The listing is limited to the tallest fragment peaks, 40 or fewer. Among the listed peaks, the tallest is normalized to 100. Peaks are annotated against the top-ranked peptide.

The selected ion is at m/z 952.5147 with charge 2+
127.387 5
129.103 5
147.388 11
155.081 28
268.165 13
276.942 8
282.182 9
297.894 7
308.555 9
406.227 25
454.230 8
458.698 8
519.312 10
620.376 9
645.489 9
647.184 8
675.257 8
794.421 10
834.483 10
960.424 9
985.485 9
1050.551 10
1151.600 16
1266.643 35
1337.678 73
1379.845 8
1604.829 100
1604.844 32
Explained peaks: 129.103 y1-H2O, 155.081 PG internal, 268.165 PGI internal, 282.182 b3-H2O, 406.227 y4, 454.230 PGIAD internal, 519.312 y5, 620.376 b7-H2O, 794.421 y16-NH3++, 834.483 y8, 1050.551 y10, 1151.600 y11, 1266.643 y12, 1337.678 y13, 1604.844 y16
Peptide matches:
1. ISVPGIADTSETITITGTK (0.90)
Modifications: none | Formula: C82H142N20O31 | Monoisotopic mass: 1903.0150 Da | Share of listed intensity explained: 59% | Bonds covered: 8 of 18 | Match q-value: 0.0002 | Measured neutral mass: 1903.015 Da | Stretches of unproven order: I1-V3, P4-I6, S10-E11, T12-T14, T16-K19

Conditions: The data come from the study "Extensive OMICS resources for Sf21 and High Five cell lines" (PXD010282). The study covers Spodoptera frugiperda and Trichoplusia ni. The sample: strain: High Five; material: cells; extract: tryptic peptides, high pH reversed-phase prefractionated; method: MaxQuant Andromeda peak list, HCD FTMS. The protease used was trypsin. Where isotope peaks gave a fragment's charge, it was converted to its singly charged m/z.